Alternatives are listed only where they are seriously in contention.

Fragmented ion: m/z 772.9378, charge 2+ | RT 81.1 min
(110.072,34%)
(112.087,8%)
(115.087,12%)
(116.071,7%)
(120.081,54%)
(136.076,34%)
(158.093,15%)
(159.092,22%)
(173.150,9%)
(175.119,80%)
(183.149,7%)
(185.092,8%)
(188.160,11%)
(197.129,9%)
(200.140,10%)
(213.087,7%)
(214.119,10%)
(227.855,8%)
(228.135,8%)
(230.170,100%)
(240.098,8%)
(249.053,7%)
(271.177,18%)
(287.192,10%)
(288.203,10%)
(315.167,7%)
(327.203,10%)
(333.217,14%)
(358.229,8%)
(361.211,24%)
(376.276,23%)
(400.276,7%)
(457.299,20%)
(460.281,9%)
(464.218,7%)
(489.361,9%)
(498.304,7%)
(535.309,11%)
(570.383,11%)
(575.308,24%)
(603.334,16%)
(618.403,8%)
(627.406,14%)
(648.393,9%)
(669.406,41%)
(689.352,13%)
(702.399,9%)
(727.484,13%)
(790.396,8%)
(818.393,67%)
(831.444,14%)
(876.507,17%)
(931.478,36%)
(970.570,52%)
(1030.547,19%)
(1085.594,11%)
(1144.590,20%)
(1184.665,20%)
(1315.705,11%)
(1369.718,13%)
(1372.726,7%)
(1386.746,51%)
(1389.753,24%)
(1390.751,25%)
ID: [+229.1629]-MVDNEIVNILR (confident, 99%)
Precursor mass error: +1.0 ppm; Matched intensity: 48%; Backbone bonds with an ion: 10 of 10; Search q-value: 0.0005; Observed mass: 1543.861 Da; Order not fixed by the main ion series: none
Labelled peaks: R-NH3 immonium (112.087), y1-NH3+ (158.093), y1+ (175.119), cleaved tag (230.170), y2-NH3+ (271.177), y2+ (288.203), internal IVN (327.203), a1+ (333.217), b1+ (361.211), b2+ (460.281), y4-NH3+ (498.304), b3+ (575.308), b4+ (689.352), y6+ (727.484), a5+ (790.396), b5+ (818.393), b6+ (931.478), y8+ (970.570), b7+ (1030.547), y9+ (1085.594), b8+ (1144.590), y10+ (1184.665)

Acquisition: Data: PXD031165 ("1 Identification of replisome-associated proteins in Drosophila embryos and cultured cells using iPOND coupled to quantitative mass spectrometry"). The biological source of the sample is Drosophila melanogaster. Proteolytic enzyme: trypsin. Dissociation method: HCD.